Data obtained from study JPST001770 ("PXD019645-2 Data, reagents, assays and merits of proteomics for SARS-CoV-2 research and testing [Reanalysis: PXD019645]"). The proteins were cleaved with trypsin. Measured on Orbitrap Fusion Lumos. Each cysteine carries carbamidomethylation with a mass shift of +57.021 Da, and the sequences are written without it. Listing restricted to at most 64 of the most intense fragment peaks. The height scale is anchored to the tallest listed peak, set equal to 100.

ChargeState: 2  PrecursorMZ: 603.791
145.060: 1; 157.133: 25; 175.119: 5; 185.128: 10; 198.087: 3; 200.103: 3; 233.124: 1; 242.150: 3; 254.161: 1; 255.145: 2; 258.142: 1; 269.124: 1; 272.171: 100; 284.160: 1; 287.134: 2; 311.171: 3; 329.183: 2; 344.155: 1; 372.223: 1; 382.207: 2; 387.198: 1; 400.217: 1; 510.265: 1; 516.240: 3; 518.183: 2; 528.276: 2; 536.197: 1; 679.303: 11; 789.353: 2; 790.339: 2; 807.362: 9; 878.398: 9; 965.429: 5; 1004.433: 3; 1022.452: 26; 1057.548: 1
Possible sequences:
- ALGSAQYEDPR: very high, 99%
Theoretical neutral mass: 1205.5677 Da; Bonds covered: 9 of 10
Peak assignments:
145.060: 1 <int(GS)>; 157.133: 25 <a2>; 175.119: 5 <y1>; 185.128: 10 <b2>; 198.087: 3 <n/a>; 200.103: 3 <int(AQ)>; 233.124: 1 <n/a>; 242.150: 3 <b3>; 254.161: 1 <y2-H2O>; 255.145: 2 <y2-NH3>; 258.142: 1 <int(LGS)>; 269.124: 1 <int(SAQ-H2O)>; 272.171: 100 <y2>; 284.160: 1 <n/a>; 287.134: 2 <int(SAQ)>; 311.171: 3 <b4-H2O>; 329.183: 2 <b4>; 344.155: 1 <int(GSAQ)>; 372.223: 1 <a5>; 382.207: 2 <b5-H2O>; 387.198: 1 <y3>; 400.217: 1 <b5>; 510.265: 1 <b6-H2O>; 516.240: 3 <y4>; 518.183: 2 <n/a>; 528.276: 2 <b6>; 536.197: 1 <int(QYED)>; 679.303: 11 <y5>; 789.353: 2 <y6-H2O>; 790.339: 2 <y6-NH3>; 807.362: 9 <y6>; 878.398: 9 <y7>; 965.429: 5 <y8>; 1004.433: 3 <y9-H2O>; 1022.452: 26 <y9>; 1057.548: 1 <n/a>